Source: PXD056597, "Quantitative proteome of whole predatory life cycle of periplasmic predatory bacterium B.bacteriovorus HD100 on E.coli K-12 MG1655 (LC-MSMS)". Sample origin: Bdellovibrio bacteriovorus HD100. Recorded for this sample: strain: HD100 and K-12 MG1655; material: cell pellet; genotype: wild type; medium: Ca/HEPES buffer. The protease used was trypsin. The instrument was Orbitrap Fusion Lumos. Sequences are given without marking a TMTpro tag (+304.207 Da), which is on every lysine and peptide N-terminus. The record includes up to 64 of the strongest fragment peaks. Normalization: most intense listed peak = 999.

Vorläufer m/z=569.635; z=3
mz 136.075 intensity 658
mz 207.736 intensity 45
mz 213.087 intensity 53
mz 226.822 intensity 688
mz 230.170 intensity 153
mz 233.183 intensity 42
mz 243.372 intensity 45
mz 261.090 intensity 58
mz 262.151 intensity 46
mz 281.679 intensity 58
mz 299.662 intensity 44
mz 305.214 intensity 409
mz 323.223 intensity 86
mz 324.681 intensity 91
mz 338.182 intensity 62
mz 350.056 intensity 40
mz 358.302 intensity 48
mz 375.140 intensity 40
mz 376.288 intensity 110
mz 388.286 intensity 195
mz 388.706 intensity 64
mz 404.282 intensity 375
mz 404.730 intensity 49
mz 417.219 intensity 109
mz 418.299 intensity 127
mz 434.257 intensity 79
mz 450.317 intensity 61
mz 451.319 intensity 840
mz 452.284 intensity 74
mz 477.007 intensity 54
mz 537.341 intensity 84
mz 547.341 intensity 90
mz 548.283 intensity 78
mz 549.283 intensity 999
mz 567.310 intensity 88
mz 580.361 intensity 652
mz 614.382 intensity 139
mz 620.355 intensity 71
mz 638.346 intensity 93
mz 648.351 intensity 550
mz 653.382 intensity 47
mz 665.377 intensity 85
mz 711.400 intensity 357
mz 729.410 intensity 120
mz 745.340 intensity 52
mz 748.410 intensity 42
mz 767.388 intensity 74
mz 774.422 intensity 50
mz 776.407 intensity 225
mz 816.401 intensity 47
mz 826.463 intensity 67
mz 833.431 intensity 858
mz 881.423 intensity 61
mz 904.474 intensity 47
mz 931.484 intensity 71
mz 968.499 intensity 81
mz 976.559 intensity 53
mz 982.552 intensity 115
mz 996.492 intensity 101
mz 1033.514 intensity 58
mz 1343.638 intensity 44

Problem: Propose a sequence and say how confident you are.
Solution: EDVQGYMEK
ID confidence: 0.99
Close rivals: nothing close

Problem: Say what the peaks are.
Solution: [(549.28, "b(2)"), (833.43, "b(5)"), (451.32, "y(1)"), (136.08, "imm Y"), (580.36, "y(2)"), (648.35, "b(3)"), (305.21, "tag ion"), (711.40, "y(3)"), (776.41, "b(4)"), (996.49, "b(6)"), (968.50, "a(6)"), (434.26, "b(1)"), (620.36, "a(3)"), (931.48, "y(5)"), (261.09, "int(ME)"), (281.68, "y(2)-H2O++"), (816.40, "b(5)-NH3"), (748.41, "a(4)")]

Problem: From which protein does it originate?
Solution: Fe2OG dioxygenase domain-containing protein (Bd0719, Q6MPX0), residues 281 to 289.